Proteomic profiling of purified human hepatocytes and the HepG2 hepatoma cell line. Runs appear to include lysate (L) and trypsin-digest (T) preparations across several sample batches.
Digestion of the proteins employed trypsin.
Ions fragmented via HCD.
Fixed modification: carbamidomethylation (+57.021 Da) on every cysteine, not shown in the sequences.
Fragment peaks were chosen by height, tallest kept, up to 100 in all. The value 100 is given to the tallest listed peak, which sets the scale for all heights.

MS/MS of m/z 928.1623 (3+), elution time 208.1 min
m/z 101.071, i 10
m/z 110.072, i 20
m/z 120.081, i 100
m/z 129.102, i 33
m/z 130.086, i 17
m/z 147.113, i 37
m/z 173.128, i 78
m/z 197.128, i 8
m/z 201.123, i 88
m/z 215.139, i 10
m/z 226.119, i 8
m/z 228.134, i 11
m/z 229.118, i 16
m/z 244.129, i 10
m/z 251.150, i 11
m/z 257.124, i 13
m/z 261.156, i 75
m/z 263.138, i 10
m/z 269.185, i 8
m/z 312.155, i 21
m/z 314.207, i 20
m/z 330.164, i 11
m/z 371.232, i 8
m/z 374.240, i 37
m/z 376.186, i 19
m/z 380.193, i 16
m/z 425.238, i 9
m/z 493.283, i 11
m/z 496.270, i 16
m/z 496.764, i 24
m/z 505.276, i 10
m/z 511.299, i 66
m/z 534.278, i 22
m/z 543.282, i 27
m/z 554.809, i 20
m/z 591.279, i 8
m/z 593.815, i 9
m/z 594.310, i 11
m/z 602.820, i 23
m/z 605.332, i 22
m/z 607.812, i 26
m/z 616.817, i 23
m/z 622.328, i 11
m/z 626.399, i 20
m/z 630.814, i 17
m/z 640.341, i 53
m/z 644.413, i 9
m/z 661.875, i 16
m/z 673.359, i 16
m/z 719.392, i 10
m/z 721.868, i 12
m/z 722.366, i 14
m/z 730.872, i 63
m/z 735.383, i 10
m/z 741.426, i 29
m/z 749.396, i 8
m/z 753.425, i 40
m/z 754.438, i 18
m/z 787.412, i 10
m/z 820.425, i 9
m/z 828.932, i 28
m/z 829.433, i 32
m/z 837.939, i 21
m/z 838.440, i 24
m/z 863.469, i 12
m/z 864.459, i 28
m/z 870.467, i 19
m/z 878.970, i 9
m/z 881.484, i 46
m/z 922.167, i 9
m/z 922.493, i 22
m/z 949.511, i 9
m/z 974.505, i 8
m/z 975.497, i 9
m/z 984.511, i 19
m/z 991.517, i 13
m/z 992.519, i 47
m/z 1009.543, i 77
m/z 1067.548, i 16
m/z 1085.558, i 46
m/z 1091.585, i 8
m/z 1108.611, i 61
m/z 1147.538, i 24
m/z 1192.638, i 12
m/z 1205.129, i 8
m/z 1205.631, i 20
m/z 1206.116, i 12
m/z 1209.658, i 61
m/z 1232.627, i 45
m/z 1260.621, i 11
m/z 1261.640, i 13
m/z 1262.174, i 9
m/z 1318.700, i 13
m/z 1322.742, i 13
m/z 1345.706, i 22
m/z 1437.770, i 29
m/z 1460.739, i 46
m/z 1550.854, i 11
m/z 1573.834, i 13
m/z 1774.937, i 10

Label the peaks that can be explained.
y1 +K = 147.11, y2 +N = 261.16, y3 +L = 374.24, y4 +H = 511.30, y5 +E = 640.34, y6 +I = 753.43, y7 +Q = 881.48, y8 +Q = 1009.54, y8^2 = 505.28, y9 +V = 1108.61, y9^2 = 554.81, y10 +T = 1209.66, y10^2 = 605.33, y11 +L = 1322.74, y11^2 = 661.88, y12 +D = 1437.77, y12^2 = 719.39, y13 +L = 1550.85, b2 +SL = 201.12, b3 +I = 314.21, b4 +G = 371.23, b6 +VR = 626.40, b7 +N(deam) = 741.43, b8 +E = 870.47, b9 +N = 984.51, b10 +T = 1085.56, b10^2 = 543.28, b11 +F = 1232.63, b11^2 = 616.82, b12 +L = 1345.71, b12^2 = 673.36, b13 +D = 1460.74, b13^2 = 730.87, b14 +L = 1573.83, b14^2 = 787.41, b15^2 +T = 837.94, b21^2 = 1205.13, y1-H2O = 129.10, y1-NH3 = 130.09, y2-NH3 = 244.13, y5-H2O = 622.33, y7-H2O = 863.47, y7-NH3 = 864.46, y8-NH3 = 992.52, y8-H2O^2 = 496.27, y8-NH3^2 = 496.76, y9-NH3 = 1091.59, y10-NH3 = 1192.64, b10-H2O = 1067.55, b10-H2O^2 = 534.28, b11-H2O^2 = 607.81, b13-H2O^2 = 721.87, b13-NH3^2 = 722.37, b15-H2O^2 = 828.93, b15-NH3^2 = 829.43, a2 = 173.13, p-H2O^3 = 922.17, p-NH3^3 = 922.49, int. LT-H2O = 197.13, int. LT = 215.14, int. VQ = 228.13, int. LD = 229.12, int. HL = 251.15, int. QQ = 257.12, int. DLT-H2O = 312.16, int. DLT = 330.16, int. FLD = 376.19, int. IEH = 380.19, imm. Q = 101.07, imm. H = 110.07, imm. F = 120.08, b15^2 isotope = 838.44, b21^2 isotope = 1205.63

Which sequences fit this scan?
SLIGVRN(deam)ENTFLDLTVQQIEHLNK, secure